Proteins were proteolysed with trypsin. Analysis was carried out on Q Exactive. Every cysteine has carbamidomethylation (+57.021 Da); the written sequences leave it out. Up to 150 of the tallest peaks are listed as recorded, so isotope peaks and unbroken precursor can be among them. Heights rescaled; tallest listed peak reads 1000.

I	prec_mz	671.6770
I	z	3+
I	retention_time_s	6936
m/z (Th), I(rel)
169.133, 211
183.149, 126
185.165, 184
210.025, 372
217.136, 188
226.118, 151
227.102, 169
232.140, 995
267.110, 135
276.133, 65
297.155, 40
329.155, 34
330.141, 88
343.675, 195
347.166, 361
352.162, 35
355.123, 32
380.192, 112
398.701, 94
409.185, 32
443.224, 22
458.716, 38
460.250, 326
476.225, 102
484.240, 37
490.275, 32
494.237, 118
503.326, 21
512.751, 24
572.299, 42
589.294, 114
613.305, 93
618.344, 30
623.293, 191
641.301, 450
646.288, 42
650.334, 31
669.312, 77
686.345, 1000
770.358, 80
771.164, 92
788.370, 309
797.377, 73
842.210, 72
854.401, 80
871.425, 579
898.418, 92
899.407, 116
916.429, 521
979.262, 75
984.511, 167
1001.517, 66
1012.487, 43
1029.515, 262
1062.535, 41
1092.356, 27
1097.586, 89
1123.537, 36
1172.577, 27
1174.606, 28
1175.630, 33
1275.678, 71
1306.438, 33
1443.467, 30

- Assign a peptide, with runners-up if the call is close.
  EHLNFFQLLGQPEIN(deam)GR
How sure: very high

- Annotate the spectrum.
  y6+ 686.35; y2+ 232.14; y8+ 871.43; b7+ 916.43; b5+ 641.30; y3+ 347.17; y4+ 460.25; b6+ 788.37; b8+ 1029.52; y6++ 343.68; b5-H2O+ 623.29; PE internal 227.10; y9+ 984.51; QP internal 226.12; b2+ 267.11; b4+ 494.24; b7-NH3+ 899.41; y5+ 589.29; b3+ 380.19; b4-H2O+ 476.23; y7-H2O++ 398.70; a5+ 613.31; b7-H2O+ 898.42; y10+ 1097.59; y3-NH3+ 330.14; y8-NH3+ 854.40; b6-H2O+ 770.36; y6-NH3+ 669.31; y7-NH3+ 797.38; a8+ 1001.52; FQ internal 276.13; b8-NH3+ 1012.49; b7++ 458.72; y9-NH3++ 484.24; y3-H2O+ 329.16; NFF internal 409.19; y4-NH3+ 443.22

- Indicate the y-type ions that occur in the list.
  y2, y3, y4, y5, y6, y8, y9 and y10.

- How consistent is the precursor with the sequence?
  Using the theoretical m/z of 671.6778, one obtains an error of -1.2 ppm.